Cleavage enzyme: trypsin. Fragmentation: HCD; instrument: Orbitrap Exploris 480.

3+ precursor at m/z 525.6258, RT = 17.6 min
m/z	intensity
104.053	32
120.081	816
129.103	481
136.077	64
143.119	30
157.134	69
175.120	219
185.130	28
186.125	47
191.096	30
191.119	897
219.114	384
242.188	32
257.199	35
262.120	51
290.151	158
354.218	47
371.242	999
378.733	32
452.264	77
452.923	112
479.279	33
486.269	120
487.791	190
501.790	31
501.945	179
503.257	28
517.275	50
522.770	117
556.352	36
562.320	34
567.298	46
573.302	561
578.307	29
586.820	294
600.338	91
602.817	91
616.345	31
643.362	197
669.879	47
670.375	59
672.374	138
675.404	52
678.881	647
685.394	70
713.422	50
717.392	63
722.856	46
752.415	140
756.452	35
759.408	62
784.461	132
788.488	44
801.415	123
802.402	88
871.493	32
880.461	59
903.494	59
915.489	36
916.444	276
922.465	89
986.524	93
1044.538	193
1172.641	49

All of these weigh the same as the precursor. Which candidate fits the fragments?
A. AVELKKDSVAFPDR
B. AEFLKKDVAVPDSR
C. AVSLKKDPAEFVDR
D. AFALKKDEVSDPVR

D, i.e. AFALKKDEVSDPVR. The b and y ions that match come to 6 for A, 5 for B, 5 for C and 20 for D.

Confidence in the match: secure
Assignments:
- 120.081: immonium F
- 157.134: internal AL-CO
- 175.120: y1
- 185.130: internal AL
- 186.125: y3^2
- 191.119: a2
- 219.114: b2
- 242.188: internal LK
- 257.199: internal KK
- 290.151: b3
- 354.218: y3-NH3
- 371.242: y3
- 452.923: y12^3
- 486.269: y4
- 501.790: b9^2
- 501.945: y13^3
- 522.770: y9^2
- 573.302: y5
- 578.307: y10-NH3^2
- 586.820: y10^2
- 602.817: b11^2
- 643.362: y11^2
- 669.879: y12-H2O^2
- 670.375: y12-H2O^2+i
- 672.374: y6
- 678.881: y12^2
- 752.415: y13^2
- 801.415: y7
- 903.494: b8
- 916.444: y8
- 1044.538: y9
- 1172.641: y10
Probably mixed in: VAYTIEQAR/2 at m/z 525.79, with y4 503.257, y5 616.345, y6 717.392, y7 880.461